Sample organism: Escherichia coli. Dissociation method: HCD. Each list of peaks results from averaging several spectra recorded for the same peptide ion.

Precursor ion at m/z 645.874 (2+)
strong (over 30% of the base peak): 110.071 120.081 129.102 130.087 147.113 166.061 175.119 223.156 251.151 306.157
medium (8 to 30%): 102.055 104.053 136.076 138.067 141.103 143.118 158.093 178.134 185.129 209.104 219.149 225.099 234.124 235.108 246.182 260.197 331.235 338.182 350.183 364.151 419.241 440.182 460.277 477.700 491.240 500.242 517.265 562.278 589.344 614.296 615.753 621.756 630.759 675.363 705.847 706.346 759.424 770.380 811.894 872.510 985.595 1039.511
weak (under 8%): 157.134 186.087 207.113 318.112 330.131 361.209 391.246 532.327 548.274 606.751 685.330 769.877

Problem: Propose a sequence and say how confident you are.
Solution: PAHLIGIEEALK, probability 99%

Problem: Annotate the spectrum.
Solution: 147.113 (y(1) +K) | 260.197 (y(2) +L) | 331.235 (y(3) +A) | 460.277 (y(4) +E) | 759.424 (y(7) +GIE) | 872.510 (y(8) +I) | 985.595 (y(9) +L) | 306.157 (b(3) +PAH) | 419.241 (b(4) +L) | 532.327 (b(5) +I) | 589.344 (b(6) +G) | 129.102 (y(1)-H2O) | 130.087 (y(1)-NH3) | 141.103 (a(2)) | 391.246 (a(4)) | 330.131 (internal EEA) | 102.055 (immonium E) | 110.071 (immonium H)

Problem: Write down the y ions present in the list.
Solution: y1, y2, y3, y4, y7, y8 and y9.

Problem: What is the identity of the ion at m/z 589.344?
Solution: Peak at m/z 589.344, assigned b(6): the first 6 residues (PAHLIG), charge 1+.

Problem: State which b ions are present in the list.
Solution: b3, b4, b5 and b6.

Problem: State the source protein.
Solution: Acetate kinase (ackA, P0A6A3), residues 125 to 136.